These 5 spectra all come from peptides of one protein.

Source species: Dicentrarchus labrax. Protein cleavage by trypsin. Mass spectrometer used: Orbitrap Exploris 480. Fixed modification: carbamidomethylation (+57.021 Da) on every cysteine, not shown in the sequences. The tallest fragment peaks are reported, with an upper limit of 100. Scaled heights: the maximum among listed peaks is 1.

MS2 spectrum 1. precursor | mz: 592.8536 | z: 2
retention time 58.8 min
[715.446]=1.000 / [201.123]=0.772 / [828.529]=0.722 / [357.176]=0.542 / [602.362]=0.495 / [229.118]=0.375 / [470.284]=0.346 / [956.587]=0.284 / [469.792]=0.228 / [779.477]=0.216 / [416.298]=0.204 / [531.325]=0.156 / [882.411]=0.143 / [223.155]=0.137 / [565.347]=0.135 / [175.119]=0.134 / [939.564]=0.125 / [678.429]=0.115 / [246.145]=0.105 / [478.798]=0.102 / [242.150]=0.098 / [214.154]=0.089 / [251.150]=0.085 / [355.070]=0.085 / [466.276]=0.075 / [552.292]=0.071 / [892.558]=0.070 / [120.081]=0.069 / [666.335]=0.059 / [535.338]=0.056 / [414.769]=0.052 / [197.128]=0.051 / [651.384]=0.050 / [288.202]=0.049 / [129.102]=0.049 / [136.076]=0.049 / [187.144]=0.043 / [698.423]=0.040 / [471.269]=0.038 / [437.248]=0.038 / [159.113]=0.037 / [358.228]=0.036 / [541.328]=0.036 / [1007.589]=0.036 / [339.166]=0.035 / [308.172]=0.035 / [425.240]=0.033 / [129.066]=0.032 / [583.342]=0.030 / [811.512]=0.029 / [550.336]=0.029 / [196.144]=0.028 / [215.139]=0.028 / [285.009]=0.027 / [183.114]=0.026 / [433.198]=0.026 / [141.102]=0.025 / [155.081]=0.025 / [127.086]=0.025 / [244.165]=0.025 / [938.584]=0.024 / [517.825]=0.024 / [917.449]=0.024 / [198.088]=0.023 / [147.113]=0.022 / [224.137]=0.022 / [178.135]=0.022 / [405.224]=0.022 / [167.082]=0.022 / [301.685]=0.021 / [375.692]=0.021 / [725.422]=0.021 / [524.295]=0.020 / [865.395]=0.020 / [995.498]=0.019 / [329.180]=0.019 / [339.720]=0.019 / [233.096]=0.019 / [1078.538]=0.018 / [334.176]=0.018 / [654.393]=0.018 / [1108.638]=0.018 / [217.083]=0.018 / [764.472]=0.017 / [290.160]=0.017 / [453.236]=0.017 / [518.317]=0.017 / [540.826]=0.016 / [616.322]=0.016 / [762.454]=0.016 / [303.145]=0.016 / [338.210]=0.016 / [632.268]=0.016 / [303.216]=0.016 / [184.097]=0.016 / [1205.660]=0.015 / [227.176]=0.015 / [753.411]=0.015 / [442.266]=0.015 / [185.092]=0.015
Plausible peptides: {"DLQILADKLR": "99%"}
Peaks accounted for:
- y1, 175.119
- a2, 201.123
- internal-LQ-CO, 214.154
- internal-IL, 227.176
- b2, 229.118
- internal-LQ, 242.150
- y2, 288.202
- y5^2, 301.685
- a3, 329.180
- b3-H2O, 339.166
- b3, 357.176
- y6^2, 358.228
- y7^2, 414.769
- y3, 416.298
- b4-NH3, 453.236
- y8-H2O^2, 469.792
- y8-NH3^2, 470.284
- y8^2, 478.798
- y4, 531.325
- y9^2, 535.338
- b5, 583.342
- y5, 602.362
- y6-NH3, 698.423
- y6, 715.446
- y7, 828.529
- y8-H2O, 938.584
- y8-NH3, 939.564
- y8, 956.587
Probable second peptide in the scan: HIGPFNTDITLVYRK, 3+, precursor 591.99. Ions: y1 147.113, b2 251.150, y2 303.216, b3 308.172, b4 405.224, y3 466.276, b5 552.292, y4 565.347, b6 666.335, y5 678.429, y6 779.477, b8 882.411, y7 892.558, b9 995.498, y8 1007.589, y9 1108.638

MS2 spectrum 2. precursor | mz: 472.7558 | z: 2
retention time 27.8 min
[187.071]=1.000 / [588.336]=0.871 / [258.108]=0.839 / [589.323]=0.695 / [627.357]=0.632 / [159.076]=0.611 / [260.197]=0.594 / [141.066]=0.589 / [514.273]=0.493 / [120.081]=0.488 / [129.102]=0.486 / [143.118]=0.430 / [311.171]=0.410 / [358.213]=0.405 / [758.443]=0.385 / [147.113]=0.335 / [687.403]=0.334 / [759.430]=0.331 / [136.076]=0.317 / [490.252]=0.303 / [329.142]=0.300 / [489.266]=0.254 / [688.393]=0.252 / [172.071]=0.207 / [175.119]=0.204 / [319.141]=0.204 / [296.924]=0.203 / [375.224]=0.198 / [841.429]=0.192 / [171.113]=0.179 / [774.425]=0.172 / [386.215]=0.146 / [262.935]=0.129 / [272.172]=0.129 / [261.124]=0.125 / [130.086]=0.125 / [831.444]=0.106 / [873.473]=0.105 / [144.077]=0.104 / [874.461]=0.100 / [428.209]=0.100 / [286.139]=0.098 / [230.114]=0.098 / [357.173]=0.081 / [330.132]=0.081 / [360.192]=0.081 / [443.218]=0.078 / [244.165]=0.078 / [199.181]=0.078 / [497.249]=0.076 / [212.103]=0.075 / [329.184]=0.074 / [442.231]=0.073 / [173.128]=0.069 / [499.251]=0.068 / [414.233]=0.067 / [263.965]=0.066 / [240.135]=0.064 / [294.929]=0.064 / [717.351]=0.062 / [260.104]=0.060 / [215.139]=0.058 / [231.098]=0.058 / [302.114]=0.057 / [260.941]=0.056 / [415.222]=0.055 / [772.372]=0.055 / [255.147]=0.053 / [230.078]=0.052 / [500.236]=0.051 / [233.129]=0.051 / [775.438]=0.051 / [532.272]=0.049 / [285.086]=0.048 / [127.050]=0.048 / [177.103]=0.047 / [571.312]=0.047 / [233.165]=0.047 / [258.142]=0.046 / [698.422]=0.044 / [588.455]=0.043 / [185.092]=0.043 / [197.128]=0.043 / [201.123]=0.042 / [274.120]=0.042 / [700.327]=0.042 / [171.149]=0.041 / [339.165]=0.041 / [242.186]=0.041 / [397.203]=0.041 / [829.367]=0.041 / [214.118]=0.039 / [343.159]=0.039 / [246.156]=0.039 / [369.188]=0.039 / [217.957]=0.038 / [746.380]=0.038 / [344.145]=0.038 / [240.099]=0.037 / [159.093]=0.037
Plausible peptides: {"ADAVVNDIK": "99%"}
Peaks accounted for:
- y1-H2O, 129.102
- y1-NH3, 130.086
- y1, 147.113
- a2, 159.076
- b2, 187.071
- a3, 230.114
- b3-H2O, 240.099
- y2-H2O, 242.186
- b3, 258.108
- y2, 260.197
- internal-DAV, 286.139
- a4, 329.184
- b4-H2O, 339.165
- internal-NDI, 343.159
- b4, 357.173
- y3, 375.224
- internal-VNDI, 442.231
- y4, 489.266
- y5-NH3, 571.312
- y5, 588.336
- y6, 687.403
- y7, 758.443
- y8, 873.473

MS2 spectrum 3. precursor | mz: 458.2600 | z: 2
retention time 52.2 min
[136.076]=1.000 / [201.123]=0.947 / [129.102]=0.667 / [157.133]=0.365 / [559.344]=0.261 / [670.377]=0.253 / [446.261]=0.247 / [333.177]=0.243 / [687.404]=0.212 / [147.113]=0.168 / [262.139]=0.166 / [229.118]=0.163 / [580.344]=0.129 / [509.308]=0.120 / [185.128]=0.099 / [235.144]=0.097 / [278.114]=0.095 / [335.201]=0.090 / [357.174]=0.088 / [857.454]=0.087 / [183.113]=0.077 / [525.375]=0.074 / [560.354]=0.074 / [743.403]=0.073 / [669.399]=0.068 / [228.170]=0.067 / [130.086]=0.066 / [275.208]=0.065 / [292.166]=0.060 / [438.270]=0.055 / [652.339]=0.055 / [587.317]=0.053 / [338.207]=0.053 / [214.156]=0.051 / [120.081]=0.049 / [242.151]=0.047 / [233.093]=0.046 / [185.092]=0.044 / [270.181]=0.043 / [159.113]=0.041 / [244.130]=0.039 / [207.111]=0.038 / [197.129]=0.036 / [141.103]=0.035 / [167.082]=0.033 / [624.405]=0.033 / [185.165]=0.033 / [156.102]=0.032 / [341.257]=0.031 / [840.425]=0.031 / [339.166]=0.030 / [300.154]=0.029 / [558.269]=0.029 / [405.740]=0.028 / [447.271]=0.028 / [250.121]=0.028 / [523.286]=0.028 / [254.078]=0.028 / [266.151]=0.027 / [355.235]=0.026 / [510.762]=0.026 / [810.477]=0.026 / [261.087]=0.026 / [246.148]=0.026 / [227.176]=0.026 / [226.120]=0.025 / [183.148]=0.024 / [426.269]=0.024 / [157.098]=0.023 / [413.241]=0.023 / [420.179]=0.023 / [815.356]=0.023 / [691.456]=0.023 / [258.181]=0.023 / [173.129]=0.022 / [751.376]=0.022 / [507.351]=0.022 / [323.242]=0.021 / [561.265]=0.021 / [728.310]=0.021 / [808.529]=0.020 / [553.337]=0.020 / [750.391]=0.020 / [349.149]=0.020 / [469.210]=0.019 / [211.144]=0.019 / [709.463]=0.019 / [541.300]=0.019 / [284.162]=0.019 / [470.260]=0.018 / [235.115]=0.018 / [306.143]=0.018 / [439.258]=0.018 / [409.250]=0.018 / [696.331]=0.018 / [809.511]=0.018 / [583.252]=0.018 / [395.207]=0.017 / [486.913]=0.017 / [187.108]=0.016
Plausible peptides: {"DLQILADK": "99%"}
Peaks accounted for:
- y1-H2O, 129.102
- y1-NH3, 130.086
- y1, 147.113
- a2, 201.123
- b2, 229.118
- y2-H2O, 244.130
- y2, 262.139
- internal-LAD, 300.154
- y3, 333.177
- y6-H2O^2, 335.201
- b3-H2O, 339.166
- internal-LQI, 355.235
- b3, 357.174
- internal-ILAD, 413.241
- internal-QILA, 426.269
- y4, 446.261
- b4, 470.260
- y5, 559.344
- y6-H2O, 669.399
- y6-NH3, 670.377
- y6, 687.404

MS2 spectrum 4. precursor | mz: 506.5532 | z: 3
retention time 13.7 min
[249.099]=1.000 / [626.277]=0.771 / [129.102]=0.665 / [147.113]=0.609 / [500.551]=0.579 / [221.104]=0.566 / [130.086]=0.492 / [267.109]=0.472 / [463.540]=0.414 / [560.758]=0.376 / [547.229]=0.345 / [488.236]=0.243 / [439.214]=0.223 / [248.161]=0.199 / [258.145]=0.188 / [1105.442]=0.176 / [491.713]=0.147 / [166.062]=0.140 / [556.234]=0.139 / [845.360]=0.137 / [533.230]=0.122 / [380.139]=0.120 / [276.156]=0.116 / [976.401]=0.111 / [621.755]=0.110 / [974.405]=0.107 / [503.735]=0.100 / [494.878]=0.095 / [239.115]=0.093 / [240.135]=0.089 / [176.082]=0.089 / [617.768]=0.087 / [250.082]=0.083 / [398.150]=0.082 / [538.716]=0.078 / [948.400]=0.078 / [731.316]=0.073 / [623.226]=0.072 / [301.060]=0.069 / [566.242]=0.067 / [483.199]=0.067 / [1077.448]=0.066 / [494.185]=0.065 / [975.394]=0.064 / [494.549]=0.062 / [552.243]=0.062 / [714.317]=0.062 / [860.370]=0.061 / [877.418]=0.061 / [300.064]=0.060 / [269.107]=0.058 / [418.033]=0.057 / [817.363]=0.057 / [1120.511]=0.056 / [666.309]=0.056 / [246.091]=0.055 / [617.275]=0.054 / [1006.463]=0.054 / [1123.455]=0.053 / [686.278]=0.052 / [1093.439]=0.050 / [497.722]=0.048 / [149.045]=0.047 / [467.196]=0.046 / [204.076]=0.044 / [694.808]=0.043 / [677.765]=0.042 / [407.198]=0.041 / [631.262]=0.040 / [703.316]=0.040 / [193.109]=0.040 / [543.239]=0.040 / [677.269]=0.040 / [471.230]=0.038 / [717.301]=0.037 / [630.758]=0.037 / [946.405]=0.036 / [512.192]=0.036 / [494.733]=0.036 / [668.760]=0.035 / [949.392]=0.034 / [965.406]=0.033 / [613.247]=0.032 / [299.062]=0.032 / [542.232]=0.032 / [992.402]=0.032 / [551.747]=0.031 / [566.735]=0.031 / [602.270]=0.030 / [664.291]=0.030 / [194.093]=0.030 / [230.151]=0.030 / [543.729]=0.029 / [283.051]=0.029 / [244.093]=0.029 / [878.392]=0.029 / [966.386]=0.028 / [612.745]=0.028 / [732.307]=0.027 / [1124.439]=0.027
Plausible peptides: {"EHMNEGREQMEK": "99%"}
Peaks accounted for:
- y1-H2O, 129.102
- y1-NH3, 130.086
- y1, 147.113
- a2, 239.115
- internal-NE, 244.093
- internal-MN, 246.091
- b2-H2O, 249.099
- y2-H2O, 258.145
- b2, 267.109
- internal-HM, 269.107
- y2, 276.156
- b3-H2O, 380.139
- b3, 398.150
- y3, 407.198
- y7^2, 439.214
- y11^3, 463.540
- internal-GREQ, 471.230
- b8-H2O^2, 483.199
- b4-H2O, 494.185
- y8-H2O^2, 494.733
- precursor-H2O^3, 500.551
- y8^2, 503.735
- b4, 512.192
- b9-H2O^2, 547.229
- y9-H2O^2, 551.747
- y9-NH3^2, 552.243
- b9^2, 556.234
- y9^2, 560.758
- b10-H2O^2, 612.745
- b10-NH3^2, 613.247
- y10-H2O^2, 617.275
- y10-NH3^2, 617.768
- b10^2, 621.755
- b5-H2O, 623.226
- y10^2, 626.277
- b11-H2O^2, 677.269
- b11-NH3^2, 677.765
- b11^2, 686.278
- y11^2, 694.808
- y7, 877.418
- y8, 1006.463
- y9, 1120.511

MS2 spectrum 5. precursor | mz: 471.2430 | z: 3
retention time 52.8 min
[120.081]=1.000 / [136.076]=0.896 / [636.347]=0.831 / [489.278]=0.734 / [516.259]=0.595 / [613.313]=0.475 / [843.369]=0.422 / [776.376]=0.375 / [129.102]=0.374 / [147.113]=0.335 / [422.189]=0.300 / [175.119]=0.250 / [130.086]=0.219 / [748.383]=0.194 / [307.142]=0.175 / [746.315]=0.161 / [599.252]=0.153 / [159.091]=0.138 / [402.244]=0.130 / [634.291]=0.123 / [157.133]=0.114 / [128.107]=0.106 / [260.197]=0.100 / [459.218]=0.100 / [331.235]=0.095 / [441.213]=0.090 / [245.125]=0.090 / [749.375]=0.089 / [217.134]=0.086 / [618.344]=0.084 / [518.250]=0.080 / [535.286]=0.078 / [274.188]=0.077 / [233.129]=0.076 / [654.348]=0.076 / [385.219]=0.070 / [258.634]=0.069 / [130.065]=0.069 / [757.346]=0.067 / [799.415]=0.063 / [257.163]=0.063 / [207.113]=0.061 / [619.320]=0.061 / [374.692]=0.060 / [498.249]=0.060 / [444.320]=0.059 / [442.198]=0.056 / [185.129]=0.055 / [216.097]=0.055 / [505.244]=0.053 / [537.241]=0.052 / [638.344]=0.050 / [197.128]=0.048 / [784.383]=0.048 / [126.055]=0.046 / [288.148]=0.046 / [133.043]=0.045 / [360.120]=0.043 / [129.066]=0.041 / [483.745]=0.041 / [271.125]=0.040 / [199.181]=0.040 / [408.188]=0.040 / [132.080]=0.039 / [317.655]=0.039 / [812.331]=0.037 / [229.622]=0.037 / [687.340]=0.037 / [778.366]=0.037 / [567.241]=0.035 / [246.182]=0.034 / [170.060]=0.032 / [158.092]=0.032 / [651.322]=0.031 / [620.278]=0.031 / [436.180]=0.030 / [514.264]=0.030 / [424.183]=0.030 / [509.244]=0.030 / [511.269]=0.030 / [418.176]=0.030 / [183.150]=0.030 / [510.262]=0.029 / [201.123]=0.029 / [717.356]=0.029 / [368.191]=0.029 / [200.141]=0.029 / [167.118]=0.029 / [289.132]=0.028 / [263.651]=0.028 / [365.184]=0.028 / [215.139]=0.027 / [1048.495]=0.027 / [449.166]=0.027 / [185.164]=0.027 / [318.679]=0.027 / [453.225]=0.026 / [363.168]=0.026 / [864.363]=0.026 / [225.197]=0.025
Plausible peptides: {"MRLDPYFSQVR": "99%"}
Peaks accounted for:
- imm. F, 120.081
- imm. Y, 136.076
- y1-NH3, 158.092
- y1, 175.119
- b3^2, 201.123
- internal-SQ, 216.097
- y2-NH3, 257.163
- b4^2, 258.634
- b2-NH3, 271.125
- y2, 274.188
- b2, 288.148
- y5^2, 318.679
- internal-FSQ, 363.168
- y3-NH3, 385.219
- y3, 402.244
- b7-H2O^2, 453.225
- y4, 489.278
- b4-H2O, 498.249
- b4, 516.259
- b5, 613.313
- y5-NH3, 619.320
- y5, 636.347
- a6, 748.383
- b6, 776.376
- y6, 799.415

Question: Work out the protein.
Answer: Apolipoprotein Ea (apoea, A0A8C4E134).

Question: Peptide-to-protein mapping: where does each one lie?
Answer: ADAVVNDIK (48-56), DLQILADK (100-107), DLQILADKLR (100-109), EHMNEGREQMEK (110-121), MRLDPYFSQVR (183-193).

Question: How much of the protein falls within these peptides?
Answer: Coverage by residue: 42 of 257 (16%).